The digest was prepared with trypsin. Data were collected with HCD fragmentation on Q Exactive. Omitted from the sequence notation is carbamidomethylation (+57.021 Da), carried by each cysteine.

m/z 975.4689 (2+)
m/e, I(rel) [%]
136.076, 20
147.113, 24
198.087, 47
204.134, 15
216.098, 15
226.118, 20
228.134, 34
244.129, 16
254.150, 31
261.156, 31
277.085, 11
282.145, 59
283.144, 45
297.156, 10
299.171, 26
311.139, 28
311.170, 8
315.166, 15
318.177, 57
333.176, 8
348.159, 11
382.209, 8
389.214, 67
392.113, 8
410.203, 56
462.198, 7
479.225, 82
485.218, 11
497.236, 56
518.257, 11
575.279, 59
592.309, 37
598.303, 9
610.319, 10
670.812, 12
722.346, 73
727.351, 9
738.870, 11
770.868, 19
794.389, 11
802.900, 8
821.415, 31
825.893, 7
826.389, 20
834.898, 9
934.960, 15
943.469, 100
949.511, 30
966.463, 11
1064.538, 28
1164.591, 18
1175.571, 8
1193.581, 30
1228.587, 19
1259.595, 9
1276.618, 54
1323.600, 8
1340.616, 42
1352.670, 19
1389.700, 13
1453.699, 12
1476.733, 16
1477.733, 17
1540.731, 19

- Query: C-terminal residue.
  K = lysine.

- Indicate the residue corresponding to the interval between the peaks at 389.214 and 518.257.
  The match is glutamate (E): gap 129.043, residue mass 129.043.

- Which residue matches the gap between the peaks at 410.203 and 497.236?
  Here the gap is 87.033, a match for serine (S) with its residue mass of 87.032.

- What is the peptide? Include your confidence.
  [-17.0265]-QAVQSIM[+15.9949]EDKVFGEAGNK
Confidence in the match: 0.99
Also possible: nothing close

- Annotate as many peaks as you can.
  y(1): 147.113
internal QS-H2O: 198.087
internal QS: 216.098
internal VQ: 228.134
y(2)-NH3: 244.129
a(3): 254.150
y(2): 261.156
internal M[+15.9949]E: 277.085
b(3): 282.145
internal VQS-H2O: 297.156
internal AVQ: 299.171
internal VQS: 315.166
y(3): 318.177
internal SIM[+15.9949]: 348.159
a(4): 382.209
y(4): 389.214
internal M[+15.9949]ED: 392.113
b(4): 410.203
b(5)-H2O: 479.225
b(5): 497.236
y(5): 518.257
y(6): 575.279
b(6)-H2O: 592.309
b(6): 610.319
y(12)²⁺: 670.812
y(7): 722.346
y(13)²⁺: 727.351
y(14)-CH4SO²⁺: 738.870
y(14)²⁺: 770.868
y(15)-CH4SO²⁺: 802.900
y(8): 821.415
y(15)-H2O²⁺: 825.893
y(15)-NH3²⁺: 826.389
y(15)²⁺: 834.898
precursor-CH4SO²⁺: 943.469
y(9): 949.511
precursor-H2O²⁺: 966.463
y(10): 1064.538
b(11)-CH4SO: 1164.591
y(11)-H2O: 1175.571
y(11): 1193.581
b(11): 1228.587
y(12)-CH4SO: 1276.618
y(12)-NH3: 1323.600
y(12): 1340.616
y(13)-CH4SO: 1389.700
y(13): 1453.699
y(14)-CH4SO: 1476.733
y(14)-CH4SO+i: 1477.733
y(14): 1540.731